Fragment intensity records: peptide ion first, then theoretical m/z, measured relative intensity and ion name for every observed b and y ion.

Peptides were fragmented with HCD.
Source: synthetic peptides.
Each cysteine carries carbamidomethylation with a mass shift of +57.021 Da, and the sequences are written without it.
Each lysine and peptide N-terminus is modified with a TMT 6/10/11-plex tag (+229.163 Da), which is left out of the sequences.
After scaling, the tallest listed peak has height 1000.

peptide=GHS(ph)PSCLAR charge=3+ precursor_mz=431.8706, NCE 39
- 175.119	1000 y1
- 212.629	470 b2++
- 246.156	310 y2
- 287.192	420 b1
- 296.128	40 b3++
- 352.181	100 y6++
- 359.240	390 y3
- 424.251	420 b2
- 519.271	730 y4
- 606.303	880 y5
- 703.356	310 y6

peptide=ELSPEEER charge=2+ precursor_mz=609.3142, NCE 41
- 175.119	1000 y1
- 304.162	910 y2
- 359.213	700 b1
- 433.204	280 y3
- 472.297	480 b2
- 559.329	950 b3
- 562.247	20 y4
- 656.382	30 b4
- 659.299	260 y5
- 746.332	210 y6
- 785.424	460 b5
- 859.416	410 y7
- 914.467	280 b6
- 1043.509	170 b7

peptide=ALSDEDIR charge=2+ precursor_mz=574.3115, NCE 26
- 175.119	50 y1
- 288.203	1000 y2
- 301.207	20 b1
- 403.230	20 y3
- 414.291	20 b2
- 532.273	70 y4
- 616.350	80 b4
- 745.393	10 b5
- 860.420	400 b6
- 973.504	10 b7

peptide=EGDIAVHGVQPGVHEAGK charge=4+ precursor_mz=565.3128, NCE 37
- 217.152	10 y2++
- 359.213	30 b1
- 376.276	100 y1
- 385.722	500 y5++
- 416.234	10 b2
- 433.297	490 y2
- 435.256	30 y6++
- 463.766	30 y7++
- 476.258	300 b7++
- 482.267	340 y12+++
- 504.334	1000 y3
- 504.769	450 b8++
- 512.293	630 y8++
- 515.290	20 y13+++
- 531.261	620 b3
- 538.969	20 y14+++
- 542.625	100 b14+++
- 554.303	280 b9++
- 576.663	30 y15+++
- 585.639	80 b15+++
- 609.318	50 b16+++
- 618.333	680 b10++
- 625.856	50 y10++
- 633.377	730 y4
- 644.345	420 b4
- 654.367	320 y11++
- 666.859	20 b11++
- 695.370	340 b12++
- 715.382	850 b5
- 722.897	230 y12++
- 744.904	230 b13++
- 770.436	210 y5
- 772.431	20 y13++
- 807.949	10 y14++
- 813.433	40 b14++
- 814.451	520 b6
- 869.504	20 y6
- 926.526	20 y7
- 951.510	30 b7
- 1008.531	20 b8
- 1023.578	140 y8
- 1107.600	30 b9

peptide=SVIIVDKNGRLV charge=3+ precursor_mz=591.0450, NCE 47
- 118.086	30 y1
- 231.170	190 y2
- 317.202	730 b1
- 387.271	40 y3
- 416.271	920 b2
- 444.293	110 y4
- 458.301	280 y6++
- 529.355	1000 b3
- 558.336	140 y5
- 621.890	80 y9++
- 642.439	390 b4
- 678.432	50 y10++
- 741.507	70 b5
- 856.534	210 b6
- 915.594	100 y6
- 1030.621	90 y7
- 1242.773	70 y9

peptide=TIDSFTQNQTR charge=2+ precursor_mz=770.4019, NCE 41
- 175.119	690 y1
- 276.167	160 y2
- 331.218	740 b1
- 404.225	110 y3
- 444.302	220 b2
- 491.241	30 y8++
- 518.268	130 y4
- 559.329	1000 b3
- 646.361	620 b4
- 747.374	110 y6
- 793.429	320 b5
- 894.477	200 b6
- 981.475	570 y8
- 1022.536	50 b7
- 1096.502	100 y9
- 1136.578	30 b8
- 1209.586	70 y10